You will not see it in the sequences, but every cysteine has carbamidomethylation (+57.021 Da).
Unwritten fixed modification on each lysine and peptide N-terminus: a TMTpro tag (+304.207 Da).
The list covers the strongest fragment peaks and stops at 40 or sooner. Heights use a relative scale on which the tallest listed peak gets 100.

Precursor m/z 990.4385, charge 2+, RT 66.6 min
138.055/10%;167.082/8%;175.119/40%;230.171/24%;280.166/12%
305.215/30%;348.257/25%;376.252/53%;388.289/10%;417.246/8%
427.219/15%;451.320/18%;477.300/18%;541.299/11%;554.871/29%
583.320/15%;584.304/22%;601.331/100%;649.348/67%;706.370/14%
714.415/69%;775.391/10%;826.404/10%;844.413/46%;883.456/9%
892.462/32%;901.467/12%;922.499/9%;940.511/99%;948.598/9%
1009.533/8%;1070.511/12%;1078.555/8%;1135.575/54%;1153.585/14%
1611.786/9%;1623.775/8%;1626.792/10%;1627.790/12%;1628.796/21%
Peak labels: [(175.119, "y1+ +R"), (417.246, "y3+ +LE"), (601.331, "y5+ +PS"), (714.415, "y6+ +L"), (940.511, "y8+ +PE"), (376.252, "b1+ +A"), (477.300, "b2+ +T"), (649.348, "b4+ +GD"), (706.370, "b5+ +G"), (583.320, "y5-H2O+"), (584.304, "y5-NH3+"), (922.499, "y8-H2O+"), (1009.533, "y9-H3PO4+"), (775.391, "b6-H3PO4+"), (348.257, "a1+"), (427.219, "internal ELPS"), (305.215, "intact tag")]
Top candidate: ATGDGS(ph)S(ph)PELPSLER - 99%
Mods: phosphorylation on S6 and phosphorylation on S7; Theoretical neutral mass: 1978.8611 Da; Error: +0.7 ppm; Bonds covered: 9 of 14; Precursor neutral mass: 1978.862 Da; Residues whose order the peaks leave open: G3-D4, P8-E9, P11-S12, L13-E14

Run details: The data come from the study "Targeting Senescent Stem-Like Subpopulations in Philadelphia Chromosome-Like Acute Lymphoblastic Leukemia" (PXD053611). The specimen is from Mus musculus. Experimental condition: run type: fraction series; material: leukemia cells from xenograft; health: CRLF2-rearranged Ph-like B-cell acute lymphoblastic leukemia; treatment: ruxolitinib in vivo; extract: TiO2 phosphopeptide enrichment; mixed channels: ruxolitinib 0, 3, 7, 28, 56 days in two xenograft models; fraction: 13. The protein sample was treated with trypsin for digestion. Fragmentation by HCD; spectra measured on Q Exactive HF.